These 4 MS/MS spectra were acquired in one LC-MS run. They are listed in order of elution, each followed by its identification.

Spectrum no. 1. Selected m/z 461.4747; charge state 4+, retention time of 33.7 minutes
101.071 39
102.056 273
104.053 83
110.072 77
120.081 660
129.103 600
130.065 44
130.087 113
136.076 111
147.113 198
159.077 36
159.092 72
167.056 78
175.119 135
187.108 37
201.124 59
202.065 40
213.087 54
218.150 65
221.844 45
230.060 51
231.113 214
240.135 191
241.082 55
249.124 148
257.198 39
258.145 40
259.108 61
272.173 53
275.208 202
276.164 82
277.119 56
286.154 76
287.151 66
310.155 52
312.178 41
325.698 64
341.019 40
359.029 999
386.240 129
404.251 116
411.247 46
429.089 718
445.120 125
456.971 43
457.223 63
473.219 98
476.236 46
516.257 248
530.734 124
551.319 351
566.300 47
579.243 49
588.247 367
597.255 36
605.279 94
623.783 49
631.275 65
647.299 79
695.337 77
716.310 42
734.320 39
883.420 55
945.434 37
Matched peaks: y1 147.113, y2 275.208, y3 404.251, y4 551.319, y4^2+ 276.164, y5^2+ 325.698, b2 277.119, b10^2+ 597.255, y1-18 129.103, y1-17 130.087, y2-18 257.198, y3-18 386.240, b2-18 259.108, b5-18 631.275, b8-18 945.434, b8-18^2+ 473.219, b9-18^2+ 530.734, b10-18^2+ 588.247, a1 102.056, a2 249.124, parent-18^4+ 456.971, parent-17^4+ 457.223, F immonium 120.081
Proposed peptide: EFEKDKADDDVFEKK (good, 90%)
Formula: C81H123N19O30; Protein match: Eukaryotic translation initiation factor 4 gamma 3 (EIF4G3, O43432)

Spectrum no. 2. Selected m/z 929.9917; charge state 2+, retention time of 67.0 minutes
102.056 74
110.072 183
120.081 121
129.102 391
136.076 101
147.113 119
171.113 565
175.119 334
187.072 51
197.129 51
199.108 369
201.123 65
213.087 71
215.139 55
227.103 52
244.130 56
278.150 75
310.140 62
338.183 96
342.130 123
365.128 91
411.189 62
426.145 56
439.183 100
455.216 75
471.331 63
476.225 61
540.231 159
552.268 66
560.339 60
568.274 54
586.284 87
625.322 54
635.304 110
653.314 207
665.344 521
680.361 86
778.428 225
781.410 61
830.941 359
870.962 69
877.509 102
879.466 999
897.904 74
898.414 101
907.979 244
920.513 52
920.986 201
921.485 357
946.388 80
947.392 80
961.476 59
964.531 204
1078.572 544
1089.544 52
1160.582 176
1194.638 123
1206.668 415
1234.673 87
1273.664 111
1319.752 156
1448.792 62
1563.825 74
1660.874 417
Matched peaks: y1 175.119, y2 338.183, y5 665.344, y6 778.428, y8 964.531, y9 1078.572, y10 1206.668, y11 1319.752, y12 1448.792, y13 1563.825, y14 1660.874, y14^2+ 830.941, y15^2+ 879.466, b2 199.108, b4 411.189, b5 540.231, b6 653.314, b7 781.410, b11 1194.638, y15-17^2+ 870.962, b3-18 278.150, b6-18 635.304, a2 171.113, a6 625.322, parent-18^2+ 920.986, parent-17^2+ 921.485, int PD 213.087, int PPD 310.140, int PDE 342.130, int PPDE 439.183, int PDEI 455.216, int PPDEI 552.268, int PPDEIK 680.361, E immonium 102.056, Y immonium 136.076
Proposed peptide: TPPDEIKNSVLPMVYR (firm, 99%)
Formula: C83H135N21O25S; Protein match: SCY1-like protein 2 (SCYL2, Q6P3W7)

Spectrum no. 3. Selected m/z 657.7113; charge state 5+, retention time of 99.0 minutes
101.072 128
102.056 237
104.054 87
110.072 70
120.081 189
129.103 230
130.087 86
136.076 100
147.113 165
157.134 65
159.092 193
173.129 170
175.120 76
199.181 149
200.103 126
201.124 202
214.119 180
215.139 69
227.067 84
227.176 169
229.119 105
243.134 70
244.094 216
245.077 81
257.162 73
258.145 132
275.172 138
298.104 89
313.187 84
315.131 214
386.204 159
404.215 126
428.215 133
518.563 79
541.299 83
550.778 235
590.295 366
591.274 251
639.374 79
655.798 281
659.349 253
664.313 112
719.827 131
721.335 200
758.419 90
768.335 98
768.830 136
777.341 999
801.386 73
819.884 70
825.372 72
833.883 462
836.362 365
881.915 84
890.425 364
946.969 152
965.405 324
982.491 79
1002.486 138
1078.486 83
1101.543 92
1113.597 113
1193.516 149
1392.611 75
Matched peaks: y1 147.113, y2 275.172, y3 404.215, y4 590.295, y5 721.335, y6 836.362, y7 965.405, y8 1078.486, y9 1193.516, y11 1392.611, b2^2+ 129.103, b10^2+ 591.274, b11^2+ 655.798, b12^2+ 719.827, b13^2+ 777.341, b13^3+ 518.563, b14^2+ 833.883, b15^2+ 890.425, b16^2+ 946.969, b17^2+ 982.491, y1-17 130.087, y2-18 257.162, y2-17 258.145, y3-18 386.204, y13-17^2+ 801.386, b13-18^2+ 768.335, b13-17^2+ 768.830, b14-17^2+ 825.372, b15-17^2+ 881.915, int IL-28 199.181, int AQ 200.103, int DL-28 201.124, int LE-28 215.139, int DE-18 227.067, int IL 227.176, int DL 229.119, int LE 243.134, int QD 244.094, int DE 245.077, int LAQ 313.187, int AQD 315.131, int LAQD 428.215, Q immonium 101.072, E immonium 102.056, M immonium 104.054, H immonium 110.072, W immonium 159.092
Proposed peptide: KKADLHDEEDEQDILLAQDLEDMWEQK (firm, 99%)
Formula: C140H218N36O53S; Protein match: Large ribosomal subunit protein mL46 (MRPL46, Q9H2W6)

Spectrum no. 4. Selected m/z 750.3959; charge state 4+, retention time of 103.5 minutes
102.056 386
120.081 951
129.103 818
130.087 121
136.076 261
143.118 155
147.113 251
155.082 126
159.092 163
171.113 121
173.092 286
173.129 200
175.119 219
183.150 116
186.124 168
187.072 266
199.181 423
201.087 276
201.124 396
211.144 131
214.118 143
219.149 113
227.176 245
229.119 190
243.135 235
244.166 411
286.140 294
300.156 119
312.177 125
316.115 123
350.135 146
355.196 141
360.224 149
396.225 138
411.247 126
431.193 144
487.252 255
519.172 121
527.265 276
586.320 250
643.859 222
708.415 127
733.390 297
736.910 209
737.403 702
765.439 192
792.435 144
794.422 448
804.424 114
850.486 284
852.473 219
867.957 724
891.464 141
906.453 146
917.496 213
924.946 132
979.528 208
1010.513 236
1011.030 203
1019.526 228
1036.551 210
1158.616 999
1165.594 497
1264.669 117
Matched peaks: y1 147.113, y2 244.166, y4 487.252, y5 586.320, y6 733.390, y7 804.424, y8 891.464, y11 1158.616, y12^2+ 643.859, y14^2+ 736.910, y15^2+ 794.422, y16^2+ 867.957, y17^2+ 917.496, b5 527.265, b7 737.403, b8 850.486, b9 979.528, b10 1036.551, b11 1165.594, b12 1264.669, y1-18 129.103, y1-17 130.087, y3-17 355.196, b10-17 1019.526, int GL-28 143.118, int PG 155.082, int GL 171.113, int LS-28 173.129, int LP-28 183.150, int EG 187.072, int IL-28 199.181, int LS 201.124, int LP 211.144, int IL 227.176, int EV 229.119, int LE 243.135, int GEV 286.140, int LEG 300.156, int EGE 316.115, int FDS 350.135, int PGQL 396.225, E immonium 102.056, F immonium 120.081
Proposed peptide: MPGQLPILEGEVFDSVKPGLSAFVDQPK (firm, 98%)
Formula: C137H216N32O41S; Protein match: Nucleoside diphosphate phosphatase ENTPD5 (ENTPD5, O75356)

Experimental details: Sample: Homo sapiens. Conditions of this sample: material: bladder tissue; method: LC-MS/MS, Q Exactive HF. Enzymatic digestion was performed using trypsin. Fragmentation type: HCD.